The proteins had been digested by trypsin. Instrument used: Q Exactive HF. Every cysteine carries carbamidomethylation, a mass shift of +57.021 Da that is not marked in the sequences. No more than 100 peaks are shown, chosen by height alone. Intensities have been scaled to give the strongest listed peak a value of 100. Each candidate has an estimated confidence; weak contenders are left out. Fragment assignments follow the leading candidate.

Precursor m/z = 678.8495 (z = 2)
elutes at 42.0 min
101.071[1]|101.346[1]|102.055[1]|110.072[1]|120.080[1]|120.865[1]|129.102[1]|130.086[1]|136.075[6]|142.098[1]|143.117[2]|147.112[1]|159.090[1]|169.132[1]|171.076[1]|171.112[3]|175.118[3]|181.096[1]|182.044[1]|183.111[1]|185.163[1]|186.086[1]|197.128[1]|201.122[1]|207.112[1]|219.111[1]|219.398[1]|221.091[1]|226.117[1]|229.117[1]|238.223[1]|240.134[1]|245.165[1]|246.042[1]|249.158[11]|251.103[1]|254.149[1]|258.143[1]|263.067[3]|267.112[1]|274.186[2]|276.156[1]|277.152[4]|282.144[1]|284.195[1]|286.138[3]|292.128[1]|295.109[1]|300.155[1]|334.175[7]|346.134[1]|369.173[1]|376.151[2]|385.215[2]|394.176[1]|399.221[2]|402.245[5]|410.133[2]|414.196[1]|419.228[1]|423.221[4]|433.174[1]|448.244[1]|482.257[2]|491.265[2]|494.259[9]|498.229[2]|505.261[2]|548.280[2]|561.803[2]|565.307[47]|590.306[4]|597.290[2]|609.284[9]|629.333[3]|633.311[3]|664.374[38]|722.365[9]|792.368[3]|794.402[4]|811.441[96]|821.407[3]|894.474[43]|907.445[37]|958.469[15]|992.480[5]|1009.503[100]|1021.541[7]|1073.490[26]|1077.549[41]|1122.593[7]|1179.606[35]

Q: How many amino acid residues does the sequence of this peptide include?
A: It contains 11 residues.

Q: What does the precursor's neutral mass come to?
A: 1355.684 Da, from (m/z − 1.00728) × 2.

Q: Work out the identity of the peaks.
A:
y1 +R 175.118
y2 +V 274.186
y3 +Q 402.245
y4 +Y 565.307
y5 +V 664.374
y6 +F 811.441
y7 +M[+15.9949] 958.469
b2 +LG 171.112
b3 +L 284.195
b4 +D 399.221
y3-NH3 385.215
y4-NH3 548.280
y7-CH4SO 894.474
y8-CH4SO 1009.503
y9-CH4SO 1122.593
y10-CH4SO 1179.606
b5-CH4SO 482.257
a2 143.117
int GLD 286.138
int LDM[+15.9949] 376.151
int M[+15.9949]FV 394.176
int DM[+15.9949]F 410.133
int GLDM[+15.9949] 433.174
imm. Q 101.071
imm. F 120.080
imm. Y 136.075

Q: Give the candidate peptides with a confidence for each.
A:
1. LGLDM[+15.9949]FVYQVR: 99%

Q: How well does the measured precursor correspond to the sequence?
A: We calculate m/z 678.8527, so the error is -4.6 ppm.

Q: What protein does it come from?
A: Probable acetate kinase (PPAR00522_LOCUS19293, A0A7S0VF08, Polytomella parva), residues 309 to 319.

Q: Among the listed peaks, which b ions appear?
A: b2, b3 and b4.

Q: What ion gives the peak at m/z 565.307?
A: The ion y4 accounts for m/z 565.307: the last 4 residues (YQVR), charge 1+.